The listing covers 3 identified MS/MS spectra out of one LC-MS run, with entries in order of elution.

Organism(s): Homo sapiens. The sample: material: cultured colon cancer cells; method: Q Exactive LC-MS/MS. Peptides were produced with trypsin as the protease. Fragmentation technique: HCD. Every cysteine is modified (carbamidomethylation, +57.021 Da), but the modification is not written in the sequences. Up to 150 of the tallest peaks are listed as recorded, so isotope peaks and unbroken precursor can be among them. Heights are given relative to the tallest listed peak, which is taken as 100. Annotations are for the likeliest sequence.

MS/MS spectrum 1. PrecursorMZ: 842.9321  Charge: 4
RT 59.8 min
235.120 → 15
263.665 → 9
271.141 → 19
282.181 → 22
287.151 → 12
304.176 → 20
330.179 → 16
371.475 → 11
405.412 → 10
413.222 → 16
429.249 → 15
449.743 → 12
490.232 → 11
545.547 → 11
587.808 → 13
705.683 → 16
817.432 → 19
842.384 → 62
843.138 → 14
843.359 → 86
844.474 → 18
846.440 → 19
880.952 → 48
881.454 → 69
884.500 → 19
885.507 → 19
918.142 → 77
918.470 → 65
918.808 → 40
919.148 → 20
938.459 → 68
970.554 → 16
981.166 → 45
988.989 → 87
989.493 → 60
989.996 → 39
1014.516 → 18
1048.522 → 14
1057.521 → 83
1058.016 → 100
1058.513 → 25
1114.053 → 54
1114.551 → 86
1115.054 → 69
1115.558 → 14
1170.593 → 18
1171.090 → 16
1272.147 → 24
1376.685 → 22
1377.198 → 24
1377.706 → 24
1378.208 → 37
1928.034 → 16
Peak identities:
mz,ion
884.50,y8
880.95,y17 2+
938.46,y18 2+
988.99,y19 2+
1057.52,y20 2+
1114.05,y21 2+
1170.59,y22 2+
1376.69,y26 2+
918.14,y26 3+
330.18,b3
429.25,b4
449.74,b9 2+
1048.52,y20-H2O 2+
235.12,b5-NH3 2+
881.45,b9-NH3
271.14,internal NVG
282.18,internal PIA
413.22,internal MPIA
885.51,y8 isotope
918.47,y26 3+ isotope
918.81,y26 3+ 2nd isotope
919.15,y26 3+ 3rd isotope
989.49,y19 2+ isotope
990.00,y19 2+ 2nd isotope
1058.02,y20 2+ isotope
1058.51,y20 2+ 2nd isotope
1114.55,y21 2+ isotope
1115.05,y21 2+ 2nd isotope
1115.56,y21 2+ 3rd isotope
1171.09,y22 2+ isotope
1377.20,y26 2+ isotope
1377.71,y26 2+ 2nd isotope
1378.21,y26 2+ 3rd isotope
Proposed peptide: SKNVGMPIAMLLHTDGAHERPGGDATVTISHR (prob. 0.90)

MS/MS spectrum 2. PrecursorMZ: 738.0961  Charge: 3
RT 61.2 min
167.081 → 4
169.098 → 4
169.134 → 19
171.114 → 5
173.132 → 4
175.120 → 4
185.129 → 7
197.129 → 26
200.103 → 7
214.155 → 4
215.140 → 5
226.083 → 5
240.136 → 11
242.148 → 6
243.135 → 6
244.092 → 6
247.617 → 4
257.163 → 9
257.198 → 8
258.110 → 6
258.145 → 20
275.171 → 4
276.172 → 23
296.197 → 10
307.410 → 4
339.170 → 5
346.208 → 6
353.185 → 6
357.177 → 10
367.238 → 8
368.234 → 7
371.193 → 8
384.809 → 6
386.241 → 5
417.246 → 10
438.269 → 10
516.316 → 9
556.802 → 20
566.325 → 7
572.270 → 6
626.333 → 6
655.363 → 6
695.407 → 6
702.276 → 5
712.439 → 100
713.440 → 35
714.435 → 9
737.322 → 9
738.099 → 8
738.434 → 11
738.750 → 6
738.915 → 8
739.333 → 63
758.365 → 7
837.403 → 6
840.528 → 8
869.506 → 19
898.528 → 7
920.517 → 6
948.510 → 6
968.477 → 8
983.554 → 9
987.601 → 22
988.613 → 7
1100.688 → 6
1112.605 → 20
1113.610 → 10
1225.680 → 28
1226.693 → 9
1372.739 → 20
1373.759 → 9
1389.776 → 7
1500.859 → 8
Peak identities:
mz,ion
275.17,y2
346.21,y3
417.25,y4
516.32,y5
712.44,y7
840.53,y8
987.60,y9
1100.69,y10
257.20,b2
386.24,b3
869.51,b7
983.55,b8
1112.61,b9
556.80,b9 2+
1225.68,b10
1372.74,b11
1500.86,b12
898.53,b15 2+
257.16,y2-H2O
258.15,y2-NH3
695.41,y7-NH3
368.23,b3-H2O
738.10,parent 3+
169.13,internal PV-CO
171.11,internal VA
197.13,internal PV
200.10,internal AQ
214.16,internal LQ-CO
215.14,internal EL-CO
226.08,internal NE-H2O
242.15,internal LQ
243.14,internal EL
244.09,internal NE
258.11,internal QE
276.17,internal FK
296.20,internal PVV
339.17,internal ELN-H2O
353.19,internal ELQ-H2O
357.18,internal ELN
371.19,internal ELQ
438.27,internal PVVAA
713.44,y7 isotope
738.43,parent 3+ isotope
1113.61,b9 isotope
1226.69,b10 isotope
Proposed peptide: KKELQELNELFKPVVAAQK (prob. 0.99)

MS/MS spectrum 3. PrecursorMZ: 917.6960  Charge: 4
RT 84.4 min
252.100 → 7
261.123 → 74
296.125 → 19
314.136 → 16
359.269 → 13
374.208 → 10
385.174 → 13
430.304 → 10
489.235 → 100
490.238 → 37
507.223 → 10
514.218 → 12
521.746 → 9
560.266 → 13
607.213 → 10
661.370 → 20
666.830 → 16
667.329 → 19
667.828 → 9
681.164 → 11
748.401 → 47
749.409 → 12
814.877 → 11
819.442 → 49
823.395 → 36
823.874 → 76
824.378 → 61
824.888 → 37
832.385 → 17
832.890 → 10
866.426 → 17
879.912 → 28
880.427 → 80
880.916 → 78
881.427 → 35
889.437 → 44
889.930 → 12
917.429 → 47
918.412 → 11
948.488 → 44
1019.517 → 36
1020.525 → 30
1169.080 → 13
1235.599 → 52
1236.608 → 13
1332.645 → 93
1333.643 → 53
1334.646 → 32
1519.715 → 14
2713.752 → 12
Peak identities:
mz,ion
359.27,y3
430.30,y4
661.37,y6
748.40,y7
819.44,y8
948.49,y9
1019.52,y10
1235.60,y12
1332.65,y13
666.83,y13 2+
832.39,b14 2+
889.44,y17-NH3 2+
607.21,b5-NH3
823.40,b14-H2O 2+
823.87,b14-NH3 2+
879.91,b15-H2O 2+
880.43,b15-NH3 2+
261.12,internal PY
296.13,internal PSE-H2O
314.14,internal PSE
374.21,internal IPY
385.17,internal APSE
489.24,internal PYLD
514.22,internal PSEAE
490.24,internal PYLD isotope
667.33,y13 2+ isotope
667.83,y13 2+ 2nd isotope
749.41,y7 isotope
824.38,b14-NH3 2+ isotope
832.89,b14 2+ isotope
1020.53,y10 isotope
1236.61,y12 isotope
1333.64,y13 isotope
1334.65,y13 2nd isotope
Proposed peptide: QHNDECKHLLSLMGIPYLDAPSEAEASCAALVK (prob. 0.90)